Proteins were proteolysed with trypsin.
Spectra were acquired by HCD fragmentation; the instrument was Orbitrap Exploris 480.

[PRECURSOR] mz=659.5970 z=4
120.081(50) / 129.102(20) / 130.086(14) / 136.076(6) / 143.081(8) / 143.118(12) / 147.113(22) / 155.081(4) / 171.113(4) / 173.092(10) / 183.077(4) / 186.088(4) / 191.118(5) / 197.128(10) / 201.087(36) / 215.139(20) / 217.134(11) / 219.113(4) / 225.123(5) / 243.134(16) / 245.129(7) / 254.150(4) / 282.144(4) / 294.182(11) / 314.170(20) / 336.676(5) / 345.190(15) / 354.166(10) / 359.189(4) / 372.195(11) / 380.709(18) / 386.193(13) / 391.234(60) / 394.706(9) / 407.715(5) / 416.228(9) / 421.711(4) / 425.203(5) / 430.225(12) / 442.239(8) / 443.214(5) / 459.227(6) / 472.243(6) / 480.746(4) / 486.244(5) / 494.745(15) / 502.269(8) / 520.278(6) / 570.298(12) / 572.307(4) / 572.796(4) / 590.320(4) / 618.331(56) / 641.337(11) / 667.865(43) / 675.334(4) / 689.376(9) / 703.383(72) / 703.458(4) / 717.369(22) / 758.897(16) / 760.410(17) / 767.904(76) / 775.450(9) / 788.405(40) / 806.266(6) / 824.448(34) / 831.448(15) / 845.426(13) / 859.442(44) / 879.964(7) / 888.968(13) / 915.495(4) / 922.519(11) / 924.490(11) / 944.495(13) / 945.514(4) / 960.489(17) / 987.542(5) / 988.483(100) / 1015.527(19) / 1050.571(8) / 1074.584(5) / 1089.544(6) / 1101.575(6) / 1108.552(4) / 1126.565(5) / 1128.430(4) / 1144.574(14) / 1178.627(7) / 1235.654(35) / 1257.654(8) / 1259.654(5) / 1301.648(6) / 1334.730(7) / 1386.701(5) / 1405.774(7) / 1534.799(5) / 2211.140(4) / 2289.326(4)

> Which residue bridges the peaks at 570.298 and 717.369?
Gap of 147.071 observed, consistent with residue mass 147.068 for phenylalanine (F).

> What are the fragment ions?
120.08: Imm-F
129.10: y1-H2O+
130.09: y1-NH3+
143.08: int AA
143.12: a2+
147.11: y1+
171.11: b2+
173.09: int AE-CO
183.08: int AE-H2O
186.09: int GQ
191.12: int FA-CO
201.09: int AE
215.14: int EI-CO
217.13: int PF-CO
219.11: int FA
225.12: int EI-H2O
243.13: int EI
245.13: int PF
294.18: y2+
314.17: int AEI
359.19: b6++
386.19: b7-NH3++
391.23: y3+
394.71: b7++
421.71: b8-NH3++
430.23: b8++
442.24: b4+
443.21: int AEIE
494.75: b9++
502.27: y4-H2O+
520.28: y4+
570.30: b5+
618.33: y10++
667.87: y11++
689.38: a6+
703.38: y12++
717.37: b6+
758.90: y13-H2O++
760.41: a7+
767.90: y13++
775.45: y6+
788.41: b7+
824.45: y14++
831.45: a8+
859.44: b8+
879.96: y15-H2O++
888.97: y15++
922.52: y7+
924.49: y16++
960.49: a9+
988.48: b9+
1050.57: y8+
1101.58: b10+
1178.63: y9+
1235.65: y10+
1301.65: b12+
1334.73: y11+
1534.80: y13+

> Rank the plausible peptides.
GLRDQFAAEIEAVGQQFRVEPFK, near certain, 99%

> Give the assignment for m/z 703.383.
The identity of the m/z 703.383 peak is y12++: the last 12 residues (AVGQQFRVEPFK), charge 2+.

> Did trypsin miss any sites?
Yes, 2; the enzyme did not cut after R3 and R18.